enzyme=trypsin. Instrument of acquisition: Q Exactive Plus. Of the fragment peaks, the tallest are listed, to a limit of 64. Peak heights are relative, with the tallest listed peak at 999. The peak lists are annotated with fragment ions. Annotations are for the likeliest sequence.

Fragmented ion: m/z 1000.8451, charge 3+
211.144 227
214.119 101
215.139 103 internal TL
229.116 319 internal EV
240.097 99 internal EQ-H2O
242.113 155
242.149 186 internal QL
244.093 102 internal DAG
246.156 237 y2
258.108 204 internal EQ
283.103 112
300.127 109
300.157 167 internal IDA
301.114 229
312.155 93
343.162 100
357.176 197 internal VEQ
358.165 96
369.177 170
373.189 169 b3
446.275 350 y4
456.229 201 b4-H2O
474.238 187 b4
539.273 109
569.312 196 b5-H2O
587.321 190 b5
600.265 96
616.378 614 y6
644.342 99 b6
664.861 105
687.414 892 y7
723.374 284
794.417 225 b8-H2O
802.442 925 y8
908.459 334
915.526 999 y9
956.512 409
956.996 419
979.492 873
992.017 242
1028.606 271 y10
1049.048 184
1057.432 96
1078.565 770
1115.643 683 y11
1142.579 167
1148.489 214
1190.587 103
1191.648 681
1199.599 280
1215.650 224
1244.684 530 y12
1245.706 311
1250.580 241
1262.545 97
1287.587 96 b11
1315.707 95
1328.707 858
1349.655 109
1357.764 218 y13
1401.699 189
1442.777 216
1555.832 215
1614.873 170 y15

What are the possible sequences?
IVC(cam)TLGPAC(cam)WEVEQLESLIDAGLSIAR
Probability: 99%

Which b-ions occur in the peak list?
b3, b4, b5, b6 and b11.

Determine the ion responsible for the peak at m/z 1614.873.
m/z 1614.873 represents y15, namely the last 15 residues (EQLESLIDAGLSIAR), charge 1+.

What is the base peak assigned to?
At m/z 915.526: y9, corresponding to the last 9 residues (IDAGLSIAR), charge 1+.